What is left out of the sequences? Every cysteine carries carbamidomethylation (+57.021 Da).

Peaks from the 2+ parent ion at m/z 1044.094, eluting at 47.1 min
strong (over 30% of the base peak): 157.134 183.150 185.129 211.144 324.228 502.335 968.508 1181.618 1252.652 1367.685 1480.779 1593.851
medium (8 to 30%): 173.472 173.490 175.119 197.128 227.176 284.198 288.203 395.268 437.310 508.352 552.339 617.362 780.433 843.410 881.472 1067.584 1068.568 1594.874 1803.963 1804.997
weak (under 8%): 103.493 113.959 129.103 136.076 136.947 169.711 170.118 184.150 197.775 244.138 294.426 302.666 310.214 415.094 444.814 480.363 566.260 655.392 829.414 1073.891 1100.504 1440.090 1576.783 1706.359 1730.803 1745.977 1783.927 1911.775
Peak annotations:
175.119,y1
288.203,y2
502.335,y3
617.362,y4
780.433,y5
881.472,y6
968.508,y7
1067.584,y8
1181.618,y9
1252.652,y10
1367.685,y11
1480.779,y12
1593.851,y13
185.129,b2
284.198,b3
157.134,a2
183.150,internal PI-CO
197.128,internal VP
211.144,internal PI
227.176,internal IL
310.214,internal IVP
324.228,internal PIL
437.310,internal PILL
552.339,internal PILLD
136.076,immonium Y
Putative IDs:
1. AIVPILLDANVSTYDK[hydroxyisobutyryl]IR | probable
Formula: C95H159N23O29; Monoisotopic mass: 2086.1674 Da; Backbone bonds with an ion: 15 of 17; Organism: Mus musculus; Neutral mass: 2086.173 Da; Order not fixed by the main ion series: A1-I2, P4-I5

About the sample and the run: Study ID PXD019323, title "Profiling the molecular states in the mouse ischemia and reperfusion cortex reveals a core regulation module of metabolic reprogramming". Source organism: Mus musculus. The protease used was trypsin. Measured on Q Exactive Plus (HCD).